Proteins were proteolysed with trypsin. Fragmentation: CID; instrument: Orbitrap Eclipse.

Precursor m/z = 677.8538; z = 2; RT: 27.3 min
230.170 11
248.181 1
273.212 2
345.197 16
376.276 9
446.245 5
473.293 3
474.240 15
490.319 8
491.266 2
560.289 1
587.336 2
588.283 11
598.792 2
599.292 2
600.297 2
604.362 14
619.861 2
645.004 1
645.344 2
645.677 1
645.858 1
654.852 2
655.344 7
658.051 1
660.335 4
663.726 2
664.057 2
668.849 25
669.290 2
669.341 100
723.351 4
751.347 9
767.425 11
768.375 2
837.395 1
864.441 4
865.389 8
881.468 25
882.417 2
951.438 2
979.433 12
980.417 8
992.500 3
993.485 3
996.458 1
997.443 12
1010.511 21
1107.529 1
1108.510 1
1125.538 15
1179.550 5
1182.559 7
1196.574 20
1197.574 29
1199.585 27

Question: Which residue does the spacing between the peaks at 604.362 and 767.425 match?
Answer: Taking the difference yields 163.063, in agreement with tyrosine (Y), residue mass 163.063.

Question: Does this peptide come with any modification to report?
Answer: Yes, report a TMT 6/10/11-plex tag on the N-terminus and a TMT 6/10/11-plex tag on K7.

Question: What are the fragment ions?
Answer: precursor-NH3 2+ at 669.341; precursor-H2O 2+ at 668.849; y5 at 881.468; y6 at 1010.511; b1 at 345.197; b2 at 474.240; y3 at 604.362; b6 at 979.433; y4 at 767.425; whole tag at 230.170; b3 at 588.283; b4 at 751.347; y1 at 376.276; b5 at 865.389; y2 at 490.319; a2 at 446.245; a4 at 723.351; y5-NH3 at 864.441; y6-NH3 at 993.485; y6-H2O at 992.500; y2-NH3 at 473.293; y3-NH3 at 587.336; a6 at 951.438; a3 at 560.289; a5 at 837.395

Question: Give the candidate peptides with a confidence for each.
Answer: [+229.1629]-DENYNNK[+229.1629]
P(correct): 0.99
Alternative assignments: none found